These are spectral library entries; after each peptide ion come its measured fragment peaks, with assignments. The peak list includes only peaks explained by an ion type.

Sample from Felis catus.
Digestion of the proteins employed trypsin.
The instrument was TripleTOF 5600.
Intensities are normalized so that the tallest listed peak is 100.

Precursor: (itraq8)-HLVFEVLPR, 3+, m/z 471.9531
```
110.073 <100> imm. H
760.440 <73> y6
255.146 <59> y2-NH3
442.270 <52> b1
484.326 <40> y4
272.174 <35> y2
376.190 <34> VFE internal
175.121 <34> y1
859.515 <27> y7
305.214 <27> whole tag
613.370 <24> y5
385.255 <17> y3
555.354 <16> b2
527.356 <13> a2
414.277 <12> a1
158.094 <12> y1-NH3
368.235 <8> y3-NH3
```
Match confidence: 0.99

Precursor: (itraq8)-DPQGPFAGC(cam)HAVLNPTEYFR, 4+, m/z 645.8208
```
420.235 <100> b1
110.071 <25> imm. H
175.116 <21> y1
136.073 <18> imm. Y
812.403 <14> y6
226.117 <13> PQ internal
614.296 <12> y4
305.210 <11> whole tag
283.140 <9> PQG internal
1209.610 <8> y10
1039.513 <8> y8
926.432 <7> y7
715.337 <7> y5
702.373 <7> b4
485.245 <6> y3
155.080 <6> GP internal
328.146 <6> PTE internal
158.091 <5> y1-NH3
794.394 <5> y6-H2O
302.149 <5> GPF internal
795.359 <5> y6-NH3
1021.516 <5> y8-H2O
```
Match confidence: 0.99

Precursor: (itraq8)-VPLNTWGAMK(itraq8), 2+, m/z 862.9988
```
404.276 <100> b1
1321.728 <51> y9
1725.010 <33> prec
376.284 <17> a1
710.419 <15> y4
451.319 <10> y1
582.357 <8> y2
896.492 <6> y5
325.186 <5> PLN internal
159.091 <4> imm. W
653.401 <4> y3
997.548 <4> y6
1303.701 <4> y9-H2O
1111.571 <4> y7
183.149 <3> PL-CO internal
211.144 <3> PL internal
612.315 <2> PLNTW internal
710.455 <2> b4-H2O
```
Match confidence: 0.99